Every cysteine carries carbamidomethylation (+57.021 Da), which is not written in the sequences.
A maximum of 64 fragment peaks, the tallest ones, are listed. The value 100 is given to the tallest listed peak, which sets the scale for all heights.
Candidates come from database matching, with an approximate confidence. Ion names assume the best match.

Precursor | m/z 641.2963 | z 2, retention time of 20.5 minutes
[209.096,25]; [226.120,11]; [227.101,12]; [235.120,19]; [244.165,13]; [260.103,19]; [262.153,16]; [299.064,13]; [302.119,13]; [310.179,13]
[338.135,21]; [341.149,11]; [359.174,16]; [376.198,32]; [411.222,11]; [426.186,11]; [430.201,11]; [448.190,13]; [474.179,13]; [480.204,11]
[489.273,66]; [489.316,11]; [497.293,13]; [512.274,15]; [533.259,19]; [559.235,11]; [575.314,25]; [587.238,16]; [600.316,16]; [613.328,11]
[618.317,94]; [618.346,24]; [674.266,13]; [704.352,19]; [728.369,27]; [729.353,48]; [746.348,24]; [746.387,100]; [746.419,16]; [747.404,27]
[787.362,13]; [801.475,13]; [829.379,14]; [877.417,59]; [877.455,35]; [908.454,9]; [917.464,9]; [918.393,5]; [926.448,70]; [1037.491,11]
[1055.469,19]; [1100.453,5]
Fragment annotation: 310.179 (y2), 411.222 (y3), 512.274 (y4), 613.328 (y5), 728.369 (y6), 829.379 (y7), 926.448 (y8), 1055.469 (y9), 227.101 (b2), 908.454 (y8-18), 1037.491 (y9-18), 209.096 (b2-18), 338.135 (b3-18)
Suggested sequence: EPEPTDTTTYK, 99%
Formula: C55H84N12O23
Explained intensity: 22%
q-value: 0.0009
Organism: Mus musculus
Residues whose order the peaks leave open: E1-P2, Y10-K11

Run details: Organism of origin: Mus musculus. Sample details: run type: fraction series; material: cardiac mitochondria; extract: SDS-PAGE in-gel tryptic digest. The digest was prepared with trypsin. Source instrument: TripleTOF 5600.